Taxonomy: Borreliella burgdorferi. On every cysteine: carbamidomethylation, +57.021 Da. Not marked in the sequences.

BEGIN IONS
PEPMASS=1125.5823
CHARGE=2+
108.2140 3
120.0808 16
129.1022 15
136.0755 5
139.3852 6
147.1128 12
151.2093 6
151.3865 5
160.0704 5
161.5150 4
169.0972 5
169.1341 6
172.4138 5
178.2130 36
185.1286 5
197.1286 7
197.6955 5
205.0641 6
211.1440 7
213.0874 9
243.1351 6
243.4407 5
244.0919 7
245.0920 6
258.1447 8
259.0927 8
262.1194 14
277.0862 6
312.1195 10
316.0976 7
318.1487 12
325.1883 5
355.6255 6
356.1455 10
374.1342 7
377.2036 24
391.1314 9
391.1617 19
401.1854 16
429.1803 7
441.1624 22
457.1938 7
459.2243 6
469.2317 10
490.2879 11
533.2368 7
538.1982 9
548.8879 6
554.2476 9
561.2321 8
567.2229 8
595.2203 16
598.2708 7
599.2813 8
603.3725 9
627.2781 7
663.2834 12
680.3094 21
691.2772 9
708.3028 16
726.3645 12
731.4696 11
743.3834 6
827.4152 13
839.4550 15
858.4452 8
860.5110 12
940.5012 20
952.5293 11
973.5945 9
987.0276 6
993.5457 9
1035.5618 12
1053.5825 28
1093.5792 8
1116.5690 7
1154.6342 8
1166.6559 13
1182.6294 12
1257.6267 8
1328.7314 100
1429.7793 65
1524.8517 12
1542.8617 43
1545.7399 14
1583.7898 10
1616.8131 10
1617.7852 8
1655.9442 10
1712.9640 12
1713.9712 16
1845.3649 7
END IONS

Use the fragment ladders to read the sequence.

The precursor is at m/z 1125.5823, its charge is 2+, and its neutral mass is 2249.150 Da.

Stepping through the y ions from the C-terminus, beginning from water plus a proton (19.018):
y1 147.1128: +128.0950 = K
y3 377.2036: +230.0908 = a mass that would fit E + T, or M + V
y4 490.2879: +113.0843 = L/I
y5 603.3725: +113.0846 = L/I
y6 731.4696: +128.0971 = K
y7 860.5110: +129.0414 = E
y8 973.5945: +113.0835 = L/I
y(n) 1328.7314: +355.1369 = a stretch of undetermined residues
y(n) 1429.7793: +101.0479 = T
y(n) 1542.8617: +113.0824 = L/I
y(n) 1655.9442: +113.0825 = L/I
y(n) 1712.9640: +57.0198 = G
MH+ exceeds the last y ion by 537.19, corresponding to a stretch of undetermined residues

Reading from the N-terminal end, the b series starts at a proton (1.007):
b2 262.1194: +261.1121 = a mass that would fit F + N
b3 391.1617: +129.0423 = E
b4 538.1982: +147.0365 = M(+15.99)
b5 595.2203: +57.0221 = G
b6 708.3028: +113.0825 = L/I

So far the sequence reads [261.1121 Da]EM[Oxidation]GLLT[355.1369 Da]LEKLL[230.0908 Da]K, with masses in place of the unread parts. Read L as L or I.

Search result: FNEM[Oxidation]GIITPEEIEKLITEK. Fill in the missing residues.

- FN: calculated 261.111, observed 261.1121
- PEE: calculated 355.138, observed 355.1369
- TE: calculated 230.090, observed 230.0908
The whole peptide comes to 2249.150 Da, against 2249.150 measured.

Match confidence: 99%
Peak annotations: 120.0808 is imm F; 129.1022 is y1-H2O; 147.1128 is y1; 205.0641 is internal-M[Oxidation]G; 243.1351 is internal-EI; 244.0919 is internal-NE; 245.0920 is b2-NH3; 258.1447 is y2-H2O; 259.0927 is internal-EE; 262.1194 is b2; 277.0862 is internal-EM[Oxidation]; 318.1487 is internal-M[Oxidation]GI; 356.1455 is internal-PEE; 374.1342 is b3-NH3; 377.2036 is y3; 391.1314 is internal-NEM[Oxidation]; 391.1617 is b3; 457.1938 is internal-TPEE; 469.2317 is internal-PEEI; 490.2879 is y4; 538.1982 is b4; 567.2229 is a5; 595.2203 is b5; 598.2708 is internal-PEEIE; 603.3725 is y5; 680.3094 is a6; 691.2772 is b6-NH3; 708.3028 is b6; 726.3645 is internal-PEEIEK; 731.4696 is y6; 858.4452 is b8-CH4SO; 860.5110 is y7; 973.5945 is y8; 1093.5792 is parent-CH4SO++; 1116.5690 is parent-H2O++; 1328.7314 is y11; 1429.7793 is y12; 1524.8517 is y13-H2O; 1542.8617 is y13; 1583.7898 is b14-CH4SO; 1655.9442 is y14; 1712.9640 is y15; 1713.9712 is y15 M+1